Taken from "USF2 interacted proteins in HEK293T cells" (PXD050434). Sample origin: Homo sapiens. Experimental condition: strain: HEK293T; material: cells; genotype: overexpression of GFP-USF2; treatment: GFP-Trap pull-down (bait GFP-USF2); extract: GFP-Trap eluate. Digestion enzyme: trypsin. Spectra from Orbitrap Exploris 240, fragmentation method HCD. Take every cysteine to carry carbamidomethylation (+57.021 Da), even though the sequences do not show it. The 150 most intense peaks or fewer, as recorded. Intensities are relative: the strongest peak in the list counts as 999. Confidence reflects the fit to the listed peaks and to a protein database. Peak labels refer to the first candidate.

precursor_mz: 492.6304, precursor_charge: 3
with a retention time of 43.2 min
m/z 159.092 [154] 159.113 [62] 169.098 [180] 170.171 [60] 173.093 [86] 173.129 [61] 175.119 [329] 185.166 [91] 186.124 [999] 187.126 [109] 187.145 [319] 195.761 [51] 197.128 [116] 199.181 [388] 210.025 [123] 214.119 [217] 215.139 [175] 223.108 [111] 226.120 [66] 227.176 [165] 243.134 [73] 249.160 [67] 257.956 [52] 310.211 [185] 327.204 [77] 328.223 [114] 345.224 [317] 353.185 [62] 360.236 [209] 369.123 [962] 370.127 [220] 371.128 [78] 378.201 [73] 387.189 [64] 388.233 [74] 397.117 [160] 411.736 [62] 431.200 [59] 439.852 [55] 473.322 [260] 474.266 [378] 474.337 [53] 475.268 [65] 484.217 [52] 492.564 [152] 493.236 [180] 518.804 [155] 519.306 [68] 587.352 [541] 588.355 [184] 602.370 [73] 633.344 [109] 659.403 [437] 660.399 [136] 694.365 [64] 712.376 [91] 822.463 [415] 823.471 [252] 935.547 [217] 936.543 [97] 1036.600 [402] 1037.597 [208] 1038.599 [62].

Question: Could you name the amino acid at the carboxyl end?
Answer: Lysine (K).

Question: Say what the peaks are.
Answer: 360.236 y3, 473.322 y4, 659.403 y5, 822.463 y6, 411.736 y6++, 935.547 y7, 1036.600 y8, 518.804 y8++, 214.119 b2, 327.204 b3, 186.124 a2, 310.211 int LIT-H2O, 328.223 int LIT, 159.092 immonium W, 187.126 a2 iso1, 519.306 y8++ iso1, 823.471 y6 iso1, 936.543 y7 iso1, 1037.597 y8 iso1, 1038.599 y8 iso2

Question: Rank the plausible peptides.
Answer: NVLITLYWLGRK
Probability correct: 0.99
Alternative assignments: none close

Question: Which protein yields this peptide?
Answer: LIM domain only protein 7 (LMO7, Q8WWI1), residues 168 to 179.

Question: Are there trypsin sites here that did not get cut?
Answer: 1 in total, after R11.

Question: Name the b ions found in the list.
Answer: b2 and b3.